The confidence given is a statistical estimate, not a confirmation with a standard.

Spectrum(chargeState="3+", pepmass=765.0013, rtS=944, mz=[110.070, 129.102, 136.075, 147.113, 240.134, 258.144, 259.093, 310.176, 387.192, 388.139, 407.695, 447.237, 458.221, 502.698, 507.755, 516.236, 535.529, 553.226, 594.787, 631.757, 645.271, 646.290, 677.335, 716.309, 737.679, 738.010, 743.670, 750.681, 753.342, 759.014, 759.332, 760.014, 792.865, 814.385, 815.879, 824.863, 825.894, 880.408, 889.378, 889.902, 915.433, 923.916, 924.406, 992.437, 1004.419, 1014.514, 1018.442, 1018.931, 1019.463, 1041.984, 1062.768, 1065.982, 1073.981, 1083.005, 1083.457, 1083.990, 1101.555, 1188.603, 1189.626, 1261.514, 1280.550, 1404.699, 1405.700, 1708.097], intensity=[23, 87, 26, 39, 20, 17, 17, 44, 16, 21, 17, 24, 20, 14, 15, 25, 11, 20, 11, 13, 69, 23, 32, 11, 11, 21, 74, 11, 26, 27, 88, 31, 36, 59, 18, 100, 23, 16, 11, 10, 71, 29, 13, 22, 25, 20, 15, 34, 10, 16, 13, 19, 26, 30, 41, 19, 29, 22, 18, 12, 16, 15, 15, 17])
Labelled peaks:
mz,ion
110.070,Imm-H
129.102,y1-18
136.075,Imm-Y
147.113,y1
240.134,b2-18
258.144,b2
259.093,int(EE)
310.176,y2
387.192,b3
407.695,y6^2+
447.237,y3
458.221,y7^2+
502.698,b8^2+
507.755,y8^2+
516.236,b4
553.226,b9^2+
594.787,y10^2+
645.271,b5
677.335,y5
743.670,p-64^3+
759.332,p-17^3+
792.865,y14-64^2+
814.385,y6
824.863,y14^2+
889.378,b7
915.433,y7
1014.514,y8
1018.442,y17^2+
1261.514,b11-18
Possible sequences:
  KEEEEPM[+15.9949]DTSSVTHTEHYK: 0.99
Mods: oxidation on M7
Molecular formula: C95H145N25O39S
Bond coverage: 14 of 18
Stretches of unproven order: K1-E2, P6-M7, T15-E16

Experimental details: This sample is of Homo sapiens origin. Note that fragmentation was by HCD.